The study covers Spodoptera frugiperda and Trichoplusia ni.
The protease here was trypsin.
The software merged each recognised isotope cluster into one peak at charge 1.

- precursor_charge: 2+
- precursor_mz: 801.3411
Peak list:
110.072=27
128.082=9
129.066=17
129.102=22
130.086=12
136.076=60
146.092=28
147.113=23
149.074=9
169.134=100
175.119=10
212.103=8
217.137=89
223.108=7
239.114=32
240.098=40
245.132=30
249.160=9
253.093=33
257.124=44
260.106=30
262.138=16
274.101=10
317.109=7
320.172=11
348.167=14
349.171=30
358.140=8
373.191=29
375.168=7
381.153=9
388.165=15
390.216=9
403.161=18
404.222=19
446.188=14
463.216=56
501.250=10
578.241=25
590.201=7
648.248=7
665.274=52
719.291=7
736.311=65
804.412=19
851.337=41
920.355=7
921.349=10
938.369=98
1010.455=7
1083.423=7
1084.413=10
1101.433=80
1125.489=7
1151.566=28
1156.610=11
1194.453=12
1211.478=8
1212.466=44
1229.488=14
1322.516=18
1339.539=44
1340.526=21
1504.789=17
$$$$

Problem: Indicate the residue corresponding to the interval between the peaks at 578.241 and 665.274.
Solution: That is a gap of 87.033, so it matches serine (S) (residue mass 87.032).

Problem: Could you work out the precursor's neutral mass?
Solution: Computed: 1600.668 Da. Method: (m/z − 1.00728) × 2.

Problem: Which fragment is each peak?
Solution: y1 +K 147.11, y2 +D 262.14, y3 +S 349.17, y4 +N 463.22, y5 +D 578.24, y6 +S 665.27, y7 +A 736.31, y8 +D 851.34, y9 +S 938.37, y10 +Y 1101.43, y11 +Q 1229.49, b2 +LM 245.13, b3 +Q 373.19, b4 +Q 501.25, y1-H2O 129.10, y1-NH3 130.09, y4-NH3 446.19, y6-NH3 648.25, y9-H2O 920.36, y9-NH3 921.35, y10-H2O 1083.42, y10-NH3 1084.41, y11-H2O 1211.48, y11-NH3 1212.47, y12-H2O 1339.54, a2 217.14, int(QQ) 257.12, int(MQ) 260.11, int(SDA) 274.10, int(SDN) 317.11, int(MQQ) 388.17, imm. Y 136.08

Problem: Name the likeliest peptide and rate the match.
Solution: LMQQYSDASDNSDK
Probability correct: 0.99

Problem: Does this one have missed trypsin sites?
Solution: It has none.

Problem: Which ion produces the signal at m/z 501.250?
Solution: That peak, m/z 501.250, is b4: the first 4 residues (LMQQ), charge 1+.

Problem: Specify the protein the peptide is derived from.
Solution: Protein suppressor of sable isoform X1 (LOC118268722, A0A9R0D3Z5, Spodoptera frugiperda), residues 356 to 369 (other genes whose proteins hold it: 1).

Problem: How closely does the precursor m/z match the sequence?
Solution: theoretical_mz=801.3410; error=+0.1 ppm.